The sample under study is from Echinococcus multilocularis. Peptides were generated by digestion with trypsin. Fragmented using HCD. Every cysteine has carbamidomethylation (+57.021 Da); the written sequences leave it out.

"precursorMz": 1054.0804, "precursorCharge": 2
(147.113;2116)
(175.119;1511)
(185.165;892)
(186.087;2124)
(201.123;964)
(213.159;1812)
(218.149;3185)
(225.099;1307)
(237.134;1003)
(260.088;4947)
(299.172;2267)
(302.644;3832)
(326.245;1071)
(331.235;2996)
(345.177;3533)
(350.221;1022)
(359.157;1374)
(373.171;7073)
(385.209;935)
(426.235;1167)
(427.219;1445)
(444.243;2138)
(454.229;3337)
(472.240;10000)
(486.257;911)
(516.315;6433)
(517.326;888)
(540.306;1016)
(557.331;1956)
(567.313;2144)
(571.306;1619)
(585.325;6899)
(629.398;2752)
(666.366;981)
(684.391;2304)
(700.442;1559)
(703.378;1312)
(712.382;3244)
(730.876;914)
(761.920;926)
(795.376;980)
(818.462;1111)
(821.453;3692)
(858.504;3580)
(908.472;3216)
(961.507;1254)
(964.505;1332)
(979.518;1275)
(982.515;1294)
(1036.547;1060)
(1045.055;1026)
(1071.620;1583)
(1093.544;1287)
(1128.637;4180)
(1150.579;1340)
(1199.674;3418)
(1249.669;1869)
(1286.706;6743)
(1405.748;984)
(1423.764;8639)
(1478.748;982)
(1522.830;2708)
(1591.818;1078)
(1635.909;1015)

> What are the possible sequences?
SGDIVLVHSAGGGVGTAIGQLAK [very strong]

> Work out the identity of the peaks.
147.113 y1 | 185.165 internal IV-CO | 186.087 internal GQ | 201.123 y2-NH3 | 213.159 internal IV | 218.149 y2 | 225.099 internal HS | 237.134 internal VH | 260.088 b3 | 299.172 internal IGQ | 326.245 internal IVL | 331.235 y3 | 345.177 a4 | 350.221 internal LVH | 373.171 b4 | 385.209 internal GDIV | 444.243 a5 | 454.229 b5-H2O | 472.240 b5 | 516.315 y5 | 557.331 a6 | 567.313 b6-H2O | 585.325 b6 | 629.398 y6 | 684.391 b7 | 700.442 y7 | 703.378 y16-H2O++ | 712.382 y16++ | 730.876 b17-H2O++ | 761.920 y17++ | 818.462 y18++ | 821.453 b8 | 858.504 y9 | 908.472 b9 | 961.507 b10-H2O | 979.518 b10 | 1036.547 b11 | 1071.620 y12 | 1128.637 y13 | 1150.579 b13 | 1199.674 y14 | 1249.669 b14 | 1286.706 y15 | 1405.748 y16-H2O | 1423.764 y16 | 1478.748 b17 | 1522.830 y17 | 1635.909 y18

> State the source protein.
Synaptic vesicle membrane protein VAT 1 (EmuJ_000935200, A0A068YH49), residues 199 to 221.

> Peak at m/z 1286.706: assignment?
m/z 1286.706 is due to y15, that is, the last 15 residues (SAGGGVGTAIGQLAK), charge 1+.

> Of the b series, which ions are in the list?
b3, b4, b5, b6, b7, b8, b9, b10, b11, b13, b14 and b17.